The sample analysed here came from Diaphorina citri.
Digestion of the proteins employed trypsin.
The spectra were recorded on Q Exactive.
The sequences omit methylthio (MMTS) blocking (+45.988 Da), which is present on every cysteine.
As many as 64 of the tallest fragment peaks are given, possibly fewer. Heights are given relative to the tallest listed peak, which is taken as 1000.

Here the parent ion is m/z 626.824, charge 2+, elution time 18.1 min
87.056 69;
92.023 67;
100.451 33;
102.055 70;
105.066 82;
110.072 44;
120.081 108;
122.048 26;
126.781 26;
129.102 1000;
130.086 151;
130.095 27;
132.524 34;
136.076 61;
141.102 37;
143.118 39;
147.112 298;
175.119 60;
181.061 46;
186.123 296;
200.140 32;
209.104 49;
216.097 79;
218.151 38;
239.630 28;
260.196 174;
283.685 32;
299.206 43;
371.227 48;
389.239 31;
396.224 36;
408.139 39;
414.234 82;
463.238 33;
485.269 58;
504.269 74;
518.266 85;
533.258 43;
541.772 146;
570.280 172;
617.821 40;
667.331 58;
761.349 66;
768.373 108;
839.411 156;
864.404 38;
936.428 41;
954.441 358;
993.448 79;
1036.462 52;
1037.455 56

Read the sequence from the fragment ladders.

The 2+ precursor ion, m/z 626.824, has neutral mass 1251.633 Da.

With water plus a proton (19.018) as the starting point, the y ladder from the C-terminus reads:
y1 147.112: +128.094 = K
y2 260.196: +113.084 = L/I
y3 389.239: +129.043 = E
y4 504.269: +115.030 = D
y5 667.331: +163.062 = Y
y6 768.373: +101.042 = T
y7 839.411: +71.038 = A
y8 954.441: +115.030 = D
Spacing between the final y ion and MH+: 298.20 = residues left unassigned

Start at 1.007 (a proton) and follow the b series from the N-terminus:
b? 299.206: +298.199 = residues left unassigned
b? 414.234: +115.028 = D
b? 485.269: +71.035 = A
b? 864.404: +379.135 = residues left unassigned
b? 993.448: +129.044 = E
Remainder from the last b ion to MH+ minus water: 241.18 = perhaps K + L/I (order unknown)

Putting the steps together: [gap 298.199]DATYDELK. This is not a full sequence. L stands for leucine or isoleucine, which have the same mass.

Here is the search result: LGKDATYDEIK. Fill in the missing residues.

298.199: LGK, 298.200 by calculation
Total: 1251.635 Da calculated, 1251.633 Da from the precursor.

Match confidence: 0.99
Peaks accounted for: 129.102 y1-H2O | 954.441 y8 | 147.112 y1 | 186.123 GK internal | 260.196 y2 | 570.280 y10^2 | 839.411 y7 | 130.086 y1-NH3 | 541.772 y9^2 | 768.373 y6 | 414.234 b4 | 993.448 b9 | 504.269 y4 | 102.055 imm E | 136.076 imm Y | 667.331 y5 | 485.269 b5 | 371.227 y3-H2O | 533.258 y9-NH3^2 | 299.206 b3 | 936.428 y8-H2O | 617.821 p-H2O^2 | 408.139 YDE internal | 143.118 a2 | 864.404 b8 | 396.224 b4-H2O | 389.239 y3